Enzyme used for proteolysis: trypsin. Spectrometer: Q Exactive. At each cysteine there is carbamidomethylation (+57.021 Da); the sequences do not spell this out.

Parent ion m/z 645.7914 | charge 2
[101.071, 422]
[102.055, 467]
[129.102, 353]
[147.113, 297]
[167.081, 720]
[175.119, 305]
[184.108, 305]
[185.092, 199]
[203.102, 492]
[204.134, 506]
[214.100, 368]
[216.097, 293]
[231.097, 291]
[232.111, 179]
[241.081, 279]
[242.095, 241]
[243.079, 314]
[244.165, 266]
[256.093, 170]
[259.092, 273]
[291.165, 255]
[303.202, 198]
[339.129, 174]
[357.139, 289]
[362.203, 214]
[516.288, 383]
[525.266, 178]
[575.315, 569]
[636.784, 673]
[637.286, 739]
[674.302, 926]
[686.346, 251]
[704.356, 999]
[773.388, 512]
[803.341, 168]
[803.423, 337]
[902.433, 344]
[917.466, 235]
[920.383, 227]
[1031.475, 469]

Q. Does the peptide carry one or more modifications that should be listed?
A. Nope.

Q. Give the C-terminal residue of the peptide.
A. Arginine, symbol R.

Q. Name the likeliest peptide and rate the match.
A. QMEEEQNNLR
Confidence: secure, 99%
Not ruled out: none close

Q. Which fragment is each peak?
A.
y1	175.12
y4	516.29
y6	773.39
y7	902.43
y8	1031.48
b2-H2O	242.10
b2-NH3	243.08
a1	101.07
a2	232.11
p-H2O^2	636.78
Imm-E	102.06
p-H2O^2+i	637.29